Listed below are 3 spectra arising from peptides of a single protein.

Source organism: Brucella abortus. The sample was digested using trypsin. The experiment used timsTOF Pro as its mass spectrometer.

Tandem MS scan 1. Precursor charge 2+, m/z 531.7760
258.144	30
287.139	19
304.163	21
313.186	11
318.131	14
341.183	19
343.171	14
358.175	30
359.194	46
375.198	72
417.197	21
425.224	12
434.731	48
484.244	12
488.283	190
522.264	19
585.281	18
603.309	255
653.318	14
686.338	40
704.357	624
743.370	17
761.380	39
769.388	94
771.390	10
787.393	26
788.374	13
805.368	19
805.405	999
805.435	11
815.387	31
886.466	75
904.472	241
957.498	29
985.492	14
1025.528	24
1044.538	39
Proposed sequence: SAVTTDLAER 99%
Interpreted peaks: {"805.405": "y7", "704.357": "y6", "603.309": "y5", "904.472": "y8", "488.283": "y4", "886.466": "y8-H2O", "375.198": "y3", "359.194": "b4", "358.175": "y3-NH3", "258.144": "b3", "957.498": "y9-H2O", "787.393": "y7-H2O", "304.163": "y2", "417.197": "int. VTTD", "287.139": "y2-NH3", "341.183": "b4-H2O", "318.131": "int. TTD", "788.374": "y7-NH3"}

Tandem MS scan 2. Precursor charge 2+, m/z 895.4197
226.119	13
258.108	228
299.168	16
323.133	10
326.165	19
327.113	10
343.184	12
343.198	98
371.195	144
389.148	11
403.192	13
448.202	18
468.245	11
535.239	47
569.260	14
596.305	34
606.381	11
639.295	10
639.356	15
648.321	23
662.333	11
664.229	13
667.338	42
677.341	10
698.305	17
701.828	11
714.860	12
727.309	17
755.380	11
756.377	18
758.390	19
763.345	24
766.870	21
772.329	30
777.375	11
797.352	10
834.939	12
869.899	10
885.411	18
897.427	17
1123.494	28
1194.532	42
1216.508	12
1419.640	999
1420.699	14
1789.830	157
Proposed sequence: GEAIPGAASSWDISEDGK 99%
Interpreted peaks: {"1419.640": "y14", "258.108": "b3", "1789.830": "precursor", "371.195": "b4", "343.198": "a4", "535.239": "y5", "667.338": "b8", "1194.532": "y11", "596.305": "b7", "1123.494": "y10", "763.345": "y7", "648.321": "y6", "766.870": "y15 2+", "448.202": "y4", "226.119": "int. PGA", "468.245": "b5", "389.148": "int. SWD"}

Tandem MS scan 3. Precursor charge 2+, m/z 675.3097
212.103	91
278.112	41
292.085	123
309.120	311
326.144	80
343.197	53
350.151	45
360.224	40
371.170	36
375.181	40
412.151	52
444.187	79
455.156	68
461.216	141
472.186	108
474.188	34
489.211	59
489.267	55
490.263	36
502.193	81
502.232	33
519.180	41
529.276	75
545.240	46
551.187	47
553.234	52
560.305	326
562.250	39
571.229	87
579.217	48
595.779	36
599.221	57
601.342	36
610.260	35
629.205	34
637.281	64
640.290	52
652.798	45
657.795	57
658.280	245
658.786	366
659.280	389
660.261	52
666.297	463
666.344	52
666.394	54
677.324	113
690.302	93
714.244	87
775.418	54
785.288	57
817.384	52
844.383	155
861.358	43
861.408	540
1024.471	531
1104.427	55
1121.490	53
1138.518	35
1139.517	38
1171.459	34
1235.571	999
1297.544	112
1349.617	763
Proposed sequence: NPNYWDAENVK 99%
Interpreted peaks: {"1235.571": "y10", "1349.617": "precursor", "861.408": "y7", "1024.471": "y8", "666.297": "precursor-H2O 2+", "560.305": "y5", "309.120": "b3-NH3", "844.383": "y7-NH3", "461.216": "a4", "472.186": "b4-NH3", "212.103": "b2", "502.193": "int. WDAE", "326.144": "b3", "489.211": "b4", "489.267": "y4", "1104.427": "b9", "1121.490": "y9-NH3", "343.197": "y3-NH3", "579.217": "int. NYWD", "350.151": "int. YW", "861.358": "b7", "278.112": "int. NY", "360.224": "y3", "1139.517": "y9 isotope", "1138.518": "y9"}

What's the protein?
Oligopeptide ABC transporter, periplasmic oligopeptide-binding protein (BruAb2_0685, Q577U2).

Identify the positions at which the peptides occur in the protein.
GEAIPGAASSWDISEDGK (64-81), NPNYWDAENVK (216-226), SAVTTDLAER (463-472).

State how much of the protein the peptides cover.
Residues covered: 39; residues in the protein: 525; coverage: 7%.